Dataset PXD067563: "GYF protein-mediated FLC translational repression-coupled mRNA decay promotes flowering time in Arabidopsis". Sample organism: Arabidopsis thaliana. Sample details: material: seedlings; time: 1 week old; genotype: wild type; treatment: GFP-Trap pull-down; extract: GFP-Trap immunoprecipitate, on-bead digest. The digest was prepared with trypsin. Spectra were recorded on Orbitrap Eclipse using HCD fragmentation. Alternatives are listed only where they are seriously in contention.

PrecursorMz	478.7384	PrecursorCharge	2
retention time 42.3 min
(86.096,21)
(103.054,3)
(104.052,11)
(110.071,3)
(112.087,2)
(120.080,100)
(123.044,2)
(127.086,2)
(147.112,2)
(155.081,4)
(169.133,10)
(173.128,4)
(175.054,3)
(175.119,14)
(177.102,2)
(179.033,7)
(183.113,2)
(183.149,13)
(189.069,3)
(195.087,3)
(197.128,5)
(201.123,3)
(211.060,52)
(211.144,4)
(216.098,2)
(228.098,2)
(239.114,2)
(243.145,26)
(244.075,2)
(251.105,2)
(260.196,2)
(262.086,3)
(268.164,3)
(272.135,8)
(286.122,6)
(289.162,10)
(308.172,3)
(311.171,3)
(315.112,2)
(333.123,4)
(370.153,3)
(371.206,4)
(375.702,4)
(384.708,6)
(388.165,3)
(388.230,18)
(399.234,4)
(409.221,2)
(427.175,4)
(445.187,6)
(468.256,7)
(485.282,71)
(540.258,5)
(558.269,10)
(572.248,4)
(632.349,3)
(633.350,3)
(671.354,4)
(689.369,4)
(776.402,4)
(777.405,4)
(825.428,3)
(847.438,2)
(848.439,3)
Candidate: MGPILGHTM
Match confidence: 98%
Also possible: none
PTMs: none
Chemical formula: C41H69N11O11S2
Monoisotopic mass: 955.4619 Da
Error: +0.3 ppm
Intensity explained: 18%
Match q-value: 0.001
From protein: Large ribosomal subunit protein uL23cz/uL23cy (rpl23-A, P61845)
Position in protein: 62-70
Organism: Arabidopsis thaliana
Measured neutral mass: 955.462 Da
Annotated peaks: 86.096 [Imm-L/I], 104.052 [Imm-M], 110.071 [Imm-H], 189.069 [b2], 251.105 [y2], 286.122 [b3], 370.153 [y3-H2O], 375.702 [y7-H2O²⁺], 384.708 [y7²⁺], 388.165 [y3], 427.175 [y4-H2O], 445.187 [y4], 540.258 [y5-H2O], 558.269 [y5], 671.354 [y6], 825.428 [y8]